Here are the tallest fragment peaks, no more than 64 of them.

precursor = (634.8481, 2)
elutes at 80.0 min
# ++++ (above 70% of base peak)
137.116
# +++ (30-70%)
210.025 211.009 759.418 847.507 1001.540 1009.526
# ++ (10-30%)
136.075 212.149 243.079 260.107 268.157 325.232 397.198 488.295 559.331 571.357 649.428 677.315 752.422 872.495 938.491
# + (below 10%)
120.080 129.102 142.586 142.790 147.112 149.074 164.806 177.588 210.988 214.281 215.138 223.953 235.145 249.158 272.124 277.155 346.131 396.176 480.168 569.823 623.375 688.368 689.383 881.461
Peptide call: MK(+8)EIAEAYLGK(+8) (prob. 99%)
Modifications: a heavy SILAC label on K2 and a heavy SILAC label on K11
Matched intensity: 46%
Protein: Heat shock cognate 71 kDa protein (HSPA8, P11142)
Annotated peaks:
ion	m/z
immonium Y	136.075
y1-H2O	137.116
y2	212.149
b2	268.157
internal-AEA	272.124
y3	325.232
b3	397.198
y4	488.295
y5	559.331
y6	688.368
y7	759.418
y8	872.495
y9	1001.540

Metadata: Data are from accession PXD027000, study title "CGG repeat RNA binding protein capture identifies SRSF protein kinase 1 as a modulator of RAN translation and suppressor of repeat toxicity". Organism(s): Homo sapiens. Sample conditions: strain: HEK293T; material: cells; extract: FLAG pull-down of PP7-tagged RNA. Protease for the digest: trypsin. Fragmentation: HCD; instrument: Orbitrap Fusion.